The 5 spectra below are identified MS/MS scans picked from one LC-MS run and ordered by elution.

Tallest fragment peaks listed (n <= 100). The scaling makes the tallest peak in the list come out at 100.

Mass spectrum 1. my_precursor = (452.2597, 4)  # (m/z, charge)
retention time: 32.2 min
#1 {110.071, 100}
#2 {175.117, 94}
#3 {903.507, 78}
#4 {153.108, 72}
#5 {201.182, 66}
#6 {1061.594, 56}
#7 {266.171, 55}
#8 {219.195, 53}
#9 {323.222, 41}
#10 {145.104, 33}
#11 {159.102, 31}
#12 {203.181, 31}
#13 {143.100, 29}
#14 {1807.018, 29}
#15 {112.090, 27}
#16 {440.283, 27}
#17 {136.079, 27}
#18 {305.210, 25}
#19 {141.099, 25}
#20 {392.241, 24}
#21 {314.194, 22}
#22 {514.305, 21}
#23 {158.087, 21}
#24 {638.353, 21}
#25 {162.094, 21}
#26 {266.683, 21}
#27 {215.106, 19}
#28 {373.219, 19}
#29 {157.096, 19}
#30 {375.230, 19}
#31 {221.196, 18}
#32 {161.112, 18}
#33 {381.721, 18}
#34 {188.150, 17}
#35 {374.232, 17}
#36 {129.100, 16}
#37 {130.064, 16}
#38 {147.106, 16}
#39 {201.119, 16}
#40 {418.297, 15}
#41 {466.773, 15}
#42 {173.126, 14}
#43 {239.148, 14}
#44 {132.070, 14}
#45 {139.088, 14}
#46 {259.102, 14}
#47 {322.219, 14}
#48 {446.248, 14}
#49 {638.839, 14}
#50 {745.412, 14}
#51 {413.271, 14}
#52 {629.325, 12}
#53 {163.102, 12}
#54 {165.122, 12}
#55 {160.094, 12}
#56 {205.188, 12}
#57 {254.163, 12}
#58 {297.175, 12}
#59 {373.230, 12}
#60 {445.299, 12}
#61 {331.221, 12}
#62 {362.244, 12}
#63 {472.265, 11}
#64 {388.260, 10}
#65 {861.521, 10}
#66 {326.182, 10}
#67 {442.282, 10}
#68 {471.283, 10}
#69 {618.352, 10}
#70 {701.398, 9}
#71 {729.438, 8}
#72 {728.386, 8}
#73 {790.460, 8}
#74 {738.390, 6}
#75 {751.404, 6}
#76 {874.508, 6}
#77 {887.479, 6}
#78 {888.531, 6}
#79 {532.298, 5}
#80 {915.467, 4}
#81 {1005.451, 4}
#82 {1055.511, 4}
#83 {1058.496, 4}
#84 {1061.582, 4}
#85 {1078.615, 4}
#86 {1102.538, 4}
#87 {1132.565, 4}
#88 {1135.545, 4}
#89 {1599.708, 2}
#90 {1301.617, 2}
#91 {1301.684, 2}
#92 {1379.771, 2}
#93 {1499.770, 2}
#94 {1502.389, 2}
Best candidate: (itraq8)-SVRDVAEVDTVRR
Match confidence: very strong, 99%
From protein: Plectin (PLEC, Q15149)
Taxon: Homo sapiens
Assigned peaks: {"y1": 175.117, "y4++": 266.171, "tag ion": 305.210, "y2-NH3": 314.194, "y2": 331.221, "y6++": 373.219, "b4++": 381.721, "b1": 392.241, "b6++": 466.773, "y12+++": 472.265, "y4-NH3": 514.305, "y5-NH3": 629.325, "b9++": 638.353, "b11++": 738.390, "b4-NH3": 745.412, "b5": 861.521, "p++": 903.507, "b7": 1061.594}

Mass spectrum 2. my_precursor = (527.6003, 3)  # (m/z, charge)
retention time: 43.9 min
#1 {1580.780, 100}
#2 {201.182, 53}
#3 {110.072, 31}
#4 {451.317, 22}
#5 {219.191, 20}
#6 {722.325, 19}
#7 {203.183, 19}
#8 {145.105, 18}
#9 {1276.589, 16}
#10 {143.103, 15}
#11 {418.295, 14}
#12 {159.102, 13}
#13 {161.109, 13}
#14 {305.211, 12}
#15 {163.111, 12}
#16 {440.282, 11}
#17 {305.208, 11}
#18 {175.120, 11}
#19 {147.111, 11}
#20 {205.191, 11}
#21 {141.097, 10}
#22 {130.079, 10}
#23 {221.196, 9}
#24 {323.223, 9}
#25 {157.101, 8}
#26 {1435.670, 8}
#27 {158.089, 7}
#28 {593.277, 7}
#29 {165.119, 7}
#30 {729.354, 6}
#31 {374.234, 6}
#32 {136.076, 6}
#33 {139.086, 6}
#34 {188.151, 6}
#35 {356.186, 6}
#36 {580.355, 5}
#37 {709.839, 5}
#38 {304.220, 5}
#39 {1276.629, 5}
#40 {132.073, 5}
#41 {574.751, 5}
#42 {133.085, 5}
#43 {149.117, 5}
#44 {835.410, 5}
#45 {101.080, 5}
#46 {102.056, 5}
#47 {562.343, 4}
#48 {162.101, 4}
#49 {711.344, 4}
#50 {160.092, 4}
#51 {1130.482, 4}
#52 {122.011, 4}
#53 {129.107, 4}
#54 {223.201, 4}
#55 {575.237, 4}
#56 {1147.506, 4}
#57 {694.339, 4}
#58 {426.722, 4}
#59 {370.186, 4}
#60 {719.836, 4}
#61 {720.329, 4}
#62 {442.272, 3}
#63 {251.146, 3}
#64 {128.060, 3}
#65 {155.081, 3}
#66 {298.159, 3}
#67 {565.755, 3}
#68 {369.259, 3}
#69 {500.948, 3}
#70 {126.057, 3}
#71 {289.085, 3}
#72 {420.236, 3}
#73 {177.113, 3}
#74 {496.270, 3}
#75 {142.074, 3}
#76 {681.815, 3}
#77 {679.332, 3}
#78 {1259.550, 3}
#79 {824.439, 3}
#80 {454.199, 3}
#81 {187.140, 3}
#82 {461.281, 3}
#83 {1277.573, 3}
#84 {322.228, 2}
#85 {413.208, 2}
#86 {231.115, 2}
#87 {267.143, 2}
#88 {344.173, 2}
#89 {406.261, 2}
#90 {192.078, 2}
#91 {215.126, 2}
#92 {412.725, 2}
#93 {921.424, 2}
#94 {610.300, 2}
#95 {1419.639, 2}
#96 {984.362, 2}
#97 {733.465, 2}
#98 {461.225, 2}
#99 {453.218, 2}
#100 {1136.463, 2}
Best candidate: (itraq8)-C(mmts)RELC(mmts)EK(itraq8)
Match confidence: strong, 90%
From protein: Stress-induced-phosphoprotein 1 (STIP1, P31948)
Taxon: Homo sapiens
Assigned peaks: {"imm. E": 102.056, "tag ion": 305.211, "b3++": 370.186, "y4-H2O++": 412.725, "y4-NH3++": 413.208, "b4++": 426.722, "y1": 451.317, "y2-H2O": 562.343, "y2": 580.355, "b2-NH3": 593.277, "b2": 610.300, "a3": 711.344, "b3-NH3": 722.325, "y3": 729.354, "y4-H2O": 824.439, "b4-NH3": 835.410, "b6": 1130.482, "p": 1580.780}

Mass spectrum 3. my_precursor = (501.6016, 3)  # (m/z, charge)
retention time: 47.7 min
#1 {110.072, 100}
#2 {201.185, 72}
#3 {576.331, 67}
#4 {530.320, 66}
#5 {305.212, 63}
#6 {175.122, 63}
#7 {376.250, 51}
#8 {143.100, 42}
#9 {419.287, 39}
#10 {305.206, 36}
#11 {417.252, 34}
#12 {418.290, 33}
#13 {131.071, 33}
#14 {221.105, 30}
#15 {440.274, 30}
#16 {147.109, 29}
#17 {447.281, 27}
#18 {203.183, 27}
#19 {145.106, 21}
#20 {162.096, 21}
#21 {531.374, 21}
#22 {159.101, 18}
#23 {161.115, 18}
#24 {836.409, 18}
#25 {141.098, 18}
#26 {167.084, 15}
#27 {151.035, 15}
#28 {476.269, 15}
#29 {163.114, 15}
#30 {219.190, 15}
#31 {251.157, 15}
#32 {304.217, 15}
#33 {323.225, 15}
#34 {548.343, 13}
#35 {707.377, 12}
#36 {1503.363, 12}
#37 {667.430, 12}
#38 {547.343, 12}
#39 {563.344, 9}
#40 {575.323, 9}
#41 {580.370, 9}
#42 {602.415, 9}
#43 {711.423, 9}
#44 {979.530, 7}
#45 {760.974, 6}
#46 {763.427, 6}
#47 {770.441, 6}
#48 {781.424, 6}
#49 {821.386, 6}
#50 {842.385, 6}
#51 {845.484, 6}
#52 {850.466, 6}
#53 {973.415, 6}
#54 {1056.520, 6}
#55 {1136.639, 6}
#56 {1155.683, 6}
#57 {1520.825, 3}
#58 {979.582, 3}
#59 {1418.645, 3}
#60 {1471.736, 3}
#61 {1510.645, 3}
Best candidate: (itraq8)-AAEMEHLLER
Match confidence: very strong, 99%
From protein: E3 ubiquitin-protein ligase synoviolin (SYVN1, Q86TM6)
Taxon: Homo sapiens
Assigned peaks: {"imm. H": 110.072, "y1": 175.122, "tag ion": 305.212, "b1": 376.250, "y3": 417.252, "a2": 419.287, "b2": 447.281, "y4": 530.320, "a3": 548.343, "b3": 576.331, "b4": 707.377, "b5": 836.409, "y8": 1056.520}

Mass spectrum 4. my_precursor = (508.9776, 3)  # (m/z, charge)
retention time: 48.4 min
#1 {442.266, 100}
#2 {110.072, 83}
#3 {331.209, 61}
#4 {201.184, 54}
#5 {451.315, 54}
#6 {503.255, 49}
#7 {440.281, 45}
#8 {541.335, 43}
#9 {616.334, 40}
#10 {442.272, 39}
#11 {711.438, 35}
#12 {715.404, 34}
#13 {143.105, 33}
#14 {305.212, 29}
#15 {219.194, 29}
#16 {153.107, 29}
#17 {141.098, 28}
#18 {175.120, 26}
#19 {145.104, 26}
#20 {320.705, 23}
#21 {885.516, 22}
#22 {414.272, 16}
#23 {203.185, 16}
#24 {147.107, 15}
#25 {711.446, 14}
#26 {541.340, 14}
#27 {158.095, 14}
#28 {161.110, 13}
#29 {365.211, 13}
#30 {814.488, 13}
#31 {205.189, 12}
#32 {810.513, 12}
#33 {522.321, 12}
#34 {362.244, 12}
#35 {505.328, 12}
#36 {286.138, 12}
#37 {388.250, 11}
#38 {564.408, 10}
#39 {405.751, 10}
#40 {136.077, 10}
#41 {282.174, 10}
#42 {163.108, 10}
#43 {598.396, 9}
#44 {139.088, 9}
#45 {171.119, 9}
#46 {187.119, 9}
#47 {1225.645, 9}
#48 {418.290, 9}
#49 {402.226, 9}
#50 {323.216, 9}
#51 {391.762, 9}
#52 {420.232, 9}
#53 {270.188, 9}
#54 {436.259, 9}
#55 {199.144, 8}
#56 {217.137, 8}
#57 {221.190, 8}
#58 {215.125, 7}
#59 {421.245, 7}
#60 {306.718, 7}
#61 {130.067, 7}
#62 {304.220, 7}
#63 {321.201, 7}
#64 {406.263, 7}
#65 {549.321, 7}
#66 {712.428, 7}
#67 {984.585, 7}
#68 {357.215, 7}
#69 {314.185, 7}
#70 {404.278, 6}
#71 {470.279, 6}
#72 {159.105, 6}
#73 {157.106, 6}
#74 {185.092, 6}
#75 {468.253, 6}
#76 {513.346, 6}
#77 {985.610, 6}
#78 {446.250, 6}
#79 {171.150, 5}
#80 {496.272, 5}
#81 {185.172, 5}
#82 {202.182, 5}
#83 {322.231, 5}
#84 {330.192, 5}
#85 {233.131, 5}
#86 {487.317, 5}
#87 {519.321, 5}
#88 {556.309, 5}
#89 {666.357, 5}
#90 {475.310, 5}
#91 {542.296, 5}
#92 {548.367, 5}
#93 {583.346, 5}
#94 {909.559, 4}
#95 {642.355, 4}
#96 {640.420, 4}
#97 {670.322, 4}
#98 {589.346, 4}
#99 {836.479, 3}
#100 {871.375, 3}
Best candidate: (itraq8)-HVVAVVLGDVGR
Match confidence: very strong, 99%
From protein: Chitobiosyldiphosphodolichol beta-mannosyltransferase (ALG1, Q9BT22)
Taxon: Homo sapiens
Assigned peaks: {"imm. H": 110.072, "y1-NH3": 158.095, "y1": 175.120, "int LGD": 286.138, "tag ion": 305.212, "y3-NH3": 314.185, "b3++": 320.705, "y3": 331.209, "a1": 414.272, "b1": 442.272, "y5": 503.255, "a2": 513.346, "b2": 541.340, "y6": 616.334, "b3": 640.420, "b4": 711.446, "y7": 715.404, "b5": 810.513, "y8": 814.488, "y9": 885.516, "y10": 984.585}

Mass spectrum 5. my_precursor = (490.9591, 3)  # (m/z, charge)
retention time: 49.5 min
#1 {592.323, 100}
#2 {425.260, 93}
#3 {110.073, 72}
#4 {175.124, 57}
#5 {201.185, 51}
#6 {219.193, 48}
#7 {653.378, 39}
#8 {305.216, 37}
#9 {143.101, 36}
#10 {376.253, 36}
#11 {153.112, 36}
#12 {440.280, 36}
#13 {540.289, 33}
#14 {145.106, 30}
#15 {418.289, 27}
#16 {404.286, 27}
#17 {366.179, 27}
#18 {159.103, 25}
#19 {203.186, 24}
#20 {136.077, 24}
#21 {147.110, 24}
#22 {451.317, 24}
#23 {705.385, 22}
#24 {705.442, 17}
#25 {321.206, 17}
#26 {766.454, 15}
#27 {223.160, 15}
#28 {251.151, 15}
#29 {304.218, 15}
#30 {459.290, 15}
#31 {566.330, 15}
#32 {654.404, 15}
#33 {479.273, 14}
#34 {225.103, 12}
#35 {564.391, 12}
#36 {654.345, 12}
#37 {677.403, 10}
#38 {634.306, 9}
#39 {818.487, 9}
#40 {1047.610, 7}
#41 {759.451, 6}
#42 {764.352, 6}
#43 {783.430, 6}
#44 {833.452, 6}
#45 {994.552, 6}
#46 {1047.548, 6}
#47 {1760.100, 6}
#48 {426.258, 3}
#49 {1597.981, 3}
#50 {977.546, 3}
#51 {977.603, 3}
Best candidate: (itraq8)-ATDLILDHIR
Match confidence: very strong, 99%
From protein: Peptidyl-tRNA hydrolase (PTRH1, Q86Y79)
Taxon: Homo sapiens
Assigned peaks: {"imm. H": 110.073, "int LDH": 366.179, "b1": 376.253, "y3": 425.260, "y7++": 440.280, "b2-H2O": 459.290, "y4": 540.289, "b3": 592.323, "y5": 653.378, "y6": 766.454, "b5": 818.487, "y8-NH3": 977.546, "y8": 994.552}

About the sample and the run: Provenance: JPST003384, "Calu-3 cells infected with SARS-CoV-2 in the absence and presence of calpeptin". Organism(s): Homo sapiens. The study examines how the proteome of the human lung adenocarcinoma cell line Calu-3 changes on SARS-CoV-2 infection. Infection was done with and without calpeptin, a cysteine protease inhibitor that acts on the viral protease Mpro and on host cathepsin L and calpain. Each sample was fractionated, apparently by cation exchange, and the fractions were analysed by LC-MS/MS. Experimental condition: strain: Calu-3; material: cells. Digested with trypsin. Measured on TripleTOF 5600.